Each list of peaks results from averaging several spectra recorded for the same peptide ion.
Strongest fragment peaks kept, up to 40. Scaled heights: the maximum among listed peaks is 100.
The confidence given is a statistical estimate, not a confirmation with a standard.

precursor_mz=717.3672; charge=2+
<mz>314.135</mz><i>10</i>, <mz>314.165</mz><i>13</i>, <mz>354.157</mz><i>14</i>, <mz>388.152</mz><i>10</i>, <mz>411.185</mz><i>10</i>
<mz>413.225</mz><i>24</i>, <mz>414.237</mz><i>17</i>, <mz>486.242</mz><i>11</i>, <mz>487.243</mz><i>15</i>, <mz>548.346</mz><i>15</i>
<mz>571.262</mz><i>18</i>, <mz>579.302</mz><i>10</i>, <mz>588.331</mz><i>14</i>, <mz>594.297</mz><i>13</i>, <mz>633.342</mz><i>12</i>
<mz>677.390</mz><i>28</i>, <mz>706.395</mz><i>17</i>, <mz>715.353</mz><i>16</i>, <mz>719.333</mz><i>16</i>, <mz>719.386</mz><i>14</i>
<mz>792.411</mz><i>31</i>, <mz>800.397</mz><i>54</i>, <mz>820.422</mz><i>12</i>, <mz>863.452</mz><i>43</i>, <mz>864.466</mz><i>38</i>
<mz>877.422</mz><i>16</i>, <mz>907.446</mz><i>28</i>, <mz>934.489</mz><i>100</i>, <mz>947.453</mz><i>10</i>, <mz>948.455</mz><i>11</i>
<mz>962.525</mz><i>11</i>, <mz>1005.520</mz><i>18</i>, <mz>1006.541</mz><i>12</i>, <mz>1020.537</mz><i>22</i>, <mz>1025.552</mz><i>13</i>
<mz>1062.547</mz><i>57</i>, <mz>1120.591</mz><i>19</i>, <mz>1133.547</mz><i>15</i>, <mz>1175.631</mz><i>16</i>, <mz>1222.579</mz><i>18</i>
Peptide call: EELGAAADEFLLR (0.99)
Modified residues: none
Theoretical neutral mass: 1432.7198 Da
Peak labels:
- y4, 548.346
- y5, 677.390
- y6, 792.411
- y7, 863.452
- y8, 934.489
- y9, 1005.520
- y10, 1062.547
- y11, 1175.631
- y11 2+, 588.331
- b6, 571.262
- y11-H2O 2+, 579.302
- b3-H2O, 354.157
- b4-H2O, 411.185
- y7 13C, 864.466

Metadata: The biological material was derived from Zea mays. The technique used to fragment the peptides was CID.